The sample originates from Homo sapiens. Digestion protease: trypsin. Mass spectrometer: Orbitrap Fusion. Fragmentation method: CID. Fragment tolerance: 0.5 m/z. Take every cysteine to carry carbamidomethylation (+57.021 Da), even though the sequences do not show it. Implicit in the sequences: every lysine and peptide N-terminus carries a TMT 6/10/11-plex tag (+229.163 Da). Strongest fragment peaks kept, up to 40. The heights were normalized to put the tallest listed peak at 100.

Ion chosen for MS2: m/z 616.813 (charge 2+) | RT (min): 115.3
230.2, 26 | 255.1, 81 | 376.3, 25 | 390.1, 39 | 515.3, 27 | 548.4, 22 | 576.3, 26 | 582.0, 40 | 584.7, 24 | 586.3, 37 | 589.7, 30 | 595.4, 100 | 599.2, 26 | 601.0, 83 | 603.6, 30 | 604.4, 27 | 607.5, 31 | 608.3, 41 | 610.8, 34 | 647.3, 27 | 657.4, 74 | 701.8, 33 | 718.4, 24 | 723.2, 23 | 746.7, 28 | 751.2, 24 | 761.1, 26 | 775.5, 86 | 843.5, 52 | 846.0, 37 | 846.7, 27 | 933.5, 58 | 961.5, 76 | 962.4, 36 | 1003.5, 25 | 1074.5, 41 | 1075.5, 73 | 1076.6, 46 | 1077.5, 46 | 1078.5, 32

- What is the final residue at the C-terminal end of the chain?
  Arginine, i.e. R.

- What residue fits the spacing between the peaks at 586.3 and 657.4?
  Observed 71.1, residue mass 71.0, matched to alanine (A).

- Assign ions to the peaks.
  515.3 → y4
586.3 → y5 +A
657.4 → y6 +A
843.5 → y7 +W
390.1 → b1 +C
576.3 → b2 +W
647.3 → b3 +A
718.4 → b4 +A
775.5 → b5 +G
961.5 → b6 +W
548.4 → a2
607.5 → precursor-H2O²⁺
962.4 → b6 iso1

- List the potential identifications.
  CWAAGWPR, 99%

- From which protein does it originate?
  Paxillin (PXN, P49023), residues 290 to 297.

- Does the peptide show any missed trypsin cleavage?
  No, none.

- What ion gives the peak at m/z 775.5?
  The peak at m/z 775.5 is the ion b5, which here means the first 5 residues (CWAAG), charge 1+.